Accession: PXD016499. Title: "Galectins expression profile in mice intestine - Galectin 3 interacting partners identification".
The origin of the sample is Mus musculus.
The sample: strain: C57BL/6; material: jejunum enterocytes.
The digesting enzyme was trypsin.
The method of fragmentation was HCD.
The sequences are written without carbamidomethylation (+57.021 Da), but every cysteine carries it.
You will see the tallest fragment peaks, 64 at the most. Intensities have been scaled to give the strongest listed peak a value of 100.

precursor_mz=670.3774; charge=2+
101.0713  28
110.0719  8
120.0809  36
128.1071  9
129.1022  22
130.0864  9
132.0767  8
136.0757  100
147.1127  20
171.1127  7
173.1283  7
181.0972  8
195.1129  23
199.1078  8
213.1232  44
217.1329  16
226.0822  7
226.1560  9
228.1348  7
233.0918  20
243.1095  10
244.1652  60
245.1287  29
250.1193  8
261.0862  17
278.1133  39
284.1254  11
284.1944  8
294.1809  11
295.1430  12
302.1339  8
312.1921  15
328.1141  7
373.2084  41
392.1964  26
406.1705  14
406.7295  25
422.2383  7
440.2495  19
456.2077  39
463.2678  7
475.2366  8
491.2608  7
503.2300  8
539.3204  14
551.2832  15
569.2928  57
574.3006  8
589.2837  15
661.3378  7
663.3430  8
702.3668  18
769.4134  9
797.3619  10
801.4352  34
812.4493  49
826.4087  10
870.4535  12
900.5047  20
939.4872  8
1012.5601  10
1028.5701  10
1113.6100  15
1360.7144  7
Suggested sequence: [Acetyl]-LGVQVVITDPEK (favoured, 70%)
Observed mass: 1338.740 Da
Identified fragments: 101.0713: Imm-Q; 128.1071: a(1); 129.1022: y(1)-H2O; 130.0864: y(1)-NH3; 147.1127: y(1); 195.1129: b(2)-H2O; 213.1232: b(2); 284.1944: a(3); 294.1809: b(3)-H2O; 312.1921: b(3); 373.2084: y(3); 422.2383: b(4)-H2O; 440.2495: b(4); 539.3204: b(5); 589.2837: y(5); 702.3668: y(6); 801.4352: y(7); 900.5047: y(8); 1028.5701: y(9)